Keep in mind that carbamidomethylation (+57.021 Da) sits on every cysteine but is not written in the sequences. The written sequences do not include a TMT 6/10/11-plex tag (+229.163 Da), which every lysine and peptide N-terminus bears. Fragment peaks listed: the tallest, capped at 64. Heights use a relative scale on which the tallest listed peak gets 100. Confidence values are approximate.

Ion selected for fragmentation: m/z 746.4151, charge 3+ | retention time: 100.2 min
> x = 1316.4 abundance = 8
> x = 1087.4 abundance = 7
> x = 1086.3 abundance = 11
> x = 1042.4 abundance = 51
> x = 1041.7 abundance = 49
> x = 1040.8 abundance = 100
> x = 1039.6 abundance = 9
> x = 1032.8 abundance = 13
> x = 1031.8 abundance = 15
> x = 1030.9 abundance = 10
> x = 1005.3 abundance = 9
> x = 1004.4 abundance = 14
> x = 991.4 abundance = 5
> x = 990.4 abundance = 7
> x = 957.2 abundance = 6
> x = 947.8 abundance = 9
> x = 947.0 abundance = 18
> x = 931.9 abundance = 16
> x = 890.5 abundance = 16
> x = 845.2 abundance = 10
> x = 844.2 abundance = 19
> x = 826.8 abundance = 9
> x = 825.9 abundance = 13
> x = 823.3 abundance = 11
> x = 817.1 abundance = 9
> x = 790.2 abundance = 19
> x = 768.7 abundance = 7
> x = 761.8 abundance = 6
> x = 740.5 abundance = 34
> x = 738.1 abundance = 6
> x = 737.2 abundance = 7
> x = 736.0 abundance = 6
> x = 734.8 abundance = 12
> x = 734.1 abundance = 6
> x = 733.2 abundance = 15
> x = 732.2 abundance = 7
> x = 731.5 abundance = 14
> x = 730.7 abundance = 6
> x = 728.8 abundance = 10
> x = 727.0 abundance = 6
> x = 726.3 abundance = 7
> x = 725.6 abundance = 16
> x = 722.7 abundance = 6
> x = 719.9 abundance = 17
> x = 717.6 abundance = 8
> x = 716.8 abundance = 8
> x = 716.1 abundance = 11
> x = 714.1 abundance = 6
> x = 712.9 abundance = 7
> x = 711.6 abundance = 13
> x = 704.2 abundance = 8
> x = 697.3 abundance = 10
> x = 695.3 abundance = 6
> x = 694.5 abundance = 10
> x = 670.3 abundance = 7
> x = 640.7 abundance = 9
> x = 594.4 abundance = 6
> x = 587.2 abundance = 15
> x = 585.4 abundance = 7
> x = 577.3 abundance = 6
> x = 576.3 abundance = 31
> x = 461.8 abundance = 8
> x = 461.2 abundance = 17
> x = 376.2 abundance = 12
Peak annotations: 376.2 (y1) | 461.2 (y4 2+) | 576.3 (y6 2+) | 587.2 (b3) | 594.4 (b8 2+) | 640.7 (y7 2+) | 697.3 (y8 2+) | 716.1 (b4) | 733.2 (y2) | 734.1 (y2 isotope) | 740.5 (p-H2O 3+) | 790.2 (y3) | 825.9 (y10 2+) | 844.2 (b5) | 845.2 (b5 isotope) | 890.5 (y11 2+) | 931.9 (b12 2+) | 947.0 (y12 2+) | 957.2 (b6) | 1086.3 (b7) | 1087.4 (b7 isotope) | 1316.4 (b9)
First choice: DLEEQIETEMGKK
Confidence: 99%
Elemental formula: C88[13C]12H168N19[15N]3O32S | Theoretical neutral mass: 2236.2229 Da | Precursor error: +0.2 ppm | Explained intensity: 36% | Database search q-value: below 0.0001 | Protein match: Coiled-coil domain-containing protein 22 (Ccdc22, Q9JIG7) | Residues: 586-598 | Organism: Mus musculus | Observed mass: 2236.223 Da | Residues whose order the peaks leave open: none

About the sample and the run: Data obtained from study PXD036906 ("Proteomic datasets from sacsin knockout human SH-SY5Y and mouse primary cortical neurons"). Sample origin: Mus musculus. Cleavage enzyme: trypsin. Precursor fragmentation: CID. Fragment masses are of low resolution, good to about 0.5 m/z.